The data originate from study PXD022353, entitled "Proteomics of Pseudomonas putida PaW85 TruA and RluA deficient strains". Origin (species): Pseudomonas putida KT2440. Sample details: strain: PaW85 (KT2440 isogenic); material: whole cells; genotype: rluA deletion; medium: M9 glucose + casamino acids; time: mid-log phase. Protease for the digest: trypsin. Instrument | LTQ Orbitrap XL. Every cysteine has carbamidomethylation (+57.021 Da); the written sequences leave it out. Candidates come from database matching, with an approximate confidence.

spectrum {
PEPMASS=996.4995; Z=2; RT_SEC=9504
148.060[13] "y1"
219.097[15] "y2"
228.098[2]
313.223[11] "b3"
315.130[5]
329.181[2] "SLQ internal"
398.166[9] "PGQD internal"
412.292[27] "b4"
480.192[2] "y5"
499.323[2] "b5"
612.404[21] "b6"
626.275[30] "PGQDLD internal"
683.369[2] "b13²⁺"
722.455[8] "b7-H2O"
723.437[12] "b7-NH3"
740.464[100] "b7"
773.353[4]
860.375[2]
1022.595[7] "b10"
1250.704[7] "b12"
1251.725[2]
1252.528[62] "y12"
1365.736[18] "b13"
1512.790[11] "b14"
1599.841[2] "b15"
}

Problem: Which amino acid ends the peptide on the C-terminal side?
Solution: Glutamate (E).

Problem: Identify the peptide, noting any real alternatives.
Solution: KAIVSLQPGQDLDFSSSAE
Estimated confidence: near certain, 98%
Next best: none close

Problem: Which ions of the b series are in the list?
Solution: b3, b4, b5, b6, b7, b10, b12, b13, b14 and b15.

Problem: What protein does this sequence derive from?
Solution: Large ribosomal subunit protein uL23 (rplW, Q88QN3), residues 81 to 99.